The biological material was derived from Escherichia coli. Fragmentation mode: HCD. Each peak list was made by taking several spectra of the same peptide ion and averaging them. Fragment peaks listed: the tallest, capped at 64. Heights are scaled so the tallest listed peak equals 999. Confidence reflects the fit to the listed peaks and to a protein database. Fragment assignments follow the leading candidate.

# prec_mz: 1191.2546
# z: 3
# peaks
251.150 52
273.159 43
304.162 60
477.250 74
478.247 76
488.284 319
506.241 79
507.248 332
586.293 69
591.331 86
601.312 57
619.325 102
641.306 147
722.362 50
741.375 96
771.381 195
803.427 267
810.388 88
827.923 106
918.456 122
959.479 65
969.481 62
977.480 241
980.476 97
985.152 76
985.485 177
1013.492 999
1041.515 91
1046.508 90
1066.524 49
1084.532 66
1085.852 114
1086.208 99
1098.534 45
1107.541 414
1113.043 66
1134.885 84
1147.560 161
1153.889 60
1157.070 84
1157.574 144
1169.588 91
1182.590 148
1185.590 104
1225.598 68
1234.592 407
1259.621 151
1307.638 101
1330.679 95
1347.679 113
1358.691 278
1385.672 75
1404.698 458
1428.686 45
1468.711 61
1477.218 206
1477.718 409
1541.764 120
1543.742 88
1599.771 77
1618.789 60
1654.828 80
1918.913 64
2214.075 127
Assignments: internal LH (251.150), y2 (304.162), y4 (488.284), a6 (591.331), b6-H2O (601.312), b6 (619.325), internal PGSVYH (641.306), y14^2 (771.381), y7 (803.427), y15^2 (827.923), y8 (918.456), y18^2 (977.480), y9 (1046.508), b20^2 (1084.532), y20-H2O^2 (1098.534), y20^2 (1107.541), b21^2 (1113.043), y10 (1147.560), y21^2 (1157.070), y21^2+i (1157.574), b22^2 (1169.588), precursor-NH3^3 (1185.590), y22^2 (1225.598), y11 (1234.592), b12 (1259.621), a13 (1330.679), y12 (1347.679), b13 (1358.691), y13 (1404.698), b27^2 (1428.686), y27-NH3^2 (1468.711), y27^2 (1477.218), y27^2+i (1477.718), y14 (1541.764), b15 (1618.789), y15 (1654.828), y20 (2214.075)
ID: IGFGPFPGSVYHVPYPSDLHGISTQDSLDAIER (almost certain)
Formula: C163H239N41O50
Theoretical neutral mass: 3570.7419 Da